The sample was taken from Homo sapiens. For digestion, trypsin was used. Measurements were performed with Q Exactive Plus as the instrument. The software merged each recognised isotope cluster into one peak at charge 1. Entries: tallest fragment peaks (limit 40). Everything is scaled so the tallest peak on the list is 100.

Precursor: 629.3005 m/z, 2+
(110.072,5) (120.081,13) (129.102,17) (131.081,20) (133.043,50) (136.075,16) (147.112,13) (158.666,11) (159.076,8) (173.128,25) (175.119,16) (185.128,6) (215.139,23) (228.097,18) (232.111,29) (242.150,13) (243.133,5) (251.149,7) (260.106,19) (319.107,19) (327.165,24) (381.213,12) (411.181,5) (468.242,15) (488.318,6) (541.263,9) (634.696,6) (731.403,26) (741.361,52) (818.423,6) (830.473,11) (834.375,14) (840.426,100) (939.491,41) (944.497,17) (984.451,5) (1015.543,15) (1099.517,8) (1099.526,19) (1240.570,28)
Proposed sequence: SAC(cam)VVC(cam)LSSFK
P(correct): 99%
Competing matches: none
Formula: C53H88N14O17S2; Theoretical neutral mass: 1256.5893 Da; Precursor error: -2.3 ppm; Explained intensity: 58%; Backbone bonds with an ion: 7 of 10; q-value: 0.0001; Source protein: Mitochondrial ubiquitin ligase activator of NFKB 1 (MUL1, Q969V5); Protein's organism: Homo sapiens; Measured neutral mass: 1256.586 Da
What each peak is: 147.112 y(1)+; 381.213 y(3)+; 468.242 y(4)+; 741.361 y(6)+; 840.426 y(7)+; 939.491 y(8)+; 1099.526 y(9)+; 159.076 b(2)+; 319.107 b(3)+; 129.102 y(1)-H2O+; 541.263 y(9)-H2O++; 131.081 a(2)+; 232.111 int C(cam)V-CO; 260.106 int C(cam)V; 120.081 imm(F); 133.043 imm(C(cam))